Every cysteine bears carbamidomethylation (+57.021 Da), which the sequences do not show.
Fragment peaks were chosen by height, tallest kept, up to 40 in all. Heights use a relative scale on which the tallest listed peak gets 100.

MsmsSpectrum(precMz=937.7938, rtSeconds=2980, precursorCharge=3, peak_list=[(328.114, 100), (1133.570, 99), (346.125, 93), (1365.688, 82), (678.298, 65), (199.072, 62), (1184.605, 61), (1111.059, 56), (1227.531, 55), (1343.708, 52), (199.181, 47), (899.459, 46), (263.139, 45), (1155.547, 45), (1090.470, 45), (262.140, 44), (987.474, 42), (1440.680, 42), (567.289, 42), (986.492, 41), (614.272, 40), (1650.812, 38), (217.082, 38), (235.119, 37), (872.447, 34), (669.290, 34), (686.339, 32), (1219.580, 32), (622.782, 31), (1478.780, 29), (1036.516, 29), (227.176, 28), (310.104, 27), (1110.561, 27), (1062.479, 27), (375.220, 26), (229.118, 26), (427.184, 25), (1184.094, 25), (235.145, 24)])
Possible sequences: {"ESEVFYELAHQLPLPHNVSSHLDK and a sodium ion in place of a proton (+21.982 Da), position not fixed by the fragments": "90%"}
Protein's organism: Homo sapiens | Precursor neutral mass: 2810.360 Da
Ion assignments: 199.072 (b2-H2O); 217.082 (b2); 229.118 (internal EV); 235.119 (internal PH); 262.140 (y2); 328.114 (b3-H2O); 346.125 (b3); 375.220 (y3); 427.184 (b4-H2O); 567.289 (y10++); 614.272 (b10++); 669.290 (b11-H2O++); 678.298 (b11++); 899.459 (y8); 1036.516 (y9); 1062.479 (a9); 1090.470 (b9); 1110.561 (y19++); 1111.059 (y19++ 13C); 1133.570 (y10); 1184.094 (y20++); 1184.605 (y20++ 13C); 1227.531 (b10); 1343.708 (y12)

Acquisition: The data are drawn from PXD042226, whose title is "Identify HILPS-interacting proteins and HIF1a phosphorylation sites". Sample: Homo sapiens. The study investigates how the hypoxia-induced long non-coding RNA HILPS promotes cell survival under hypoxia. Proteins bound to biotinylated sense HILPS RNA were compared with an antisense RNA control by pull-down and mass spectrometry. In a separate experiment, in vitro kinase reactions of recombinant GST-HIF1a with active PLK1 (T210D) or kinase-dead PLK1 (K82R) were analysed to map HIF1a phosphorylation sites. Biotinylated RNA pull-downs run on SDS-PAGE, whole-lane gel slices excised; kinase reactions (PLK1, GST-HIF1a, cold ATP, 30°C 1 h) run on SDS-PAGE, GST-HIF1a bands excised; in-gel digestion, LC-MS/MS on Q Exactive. Conditions of this sample: material: in vitro kinase reaction (recombinant GST-HIF1a); treatment: kinase: PLK1 T210D (active). Digested with trypsin. Precursors were fragmented using HCD; instrument: Q Exactive.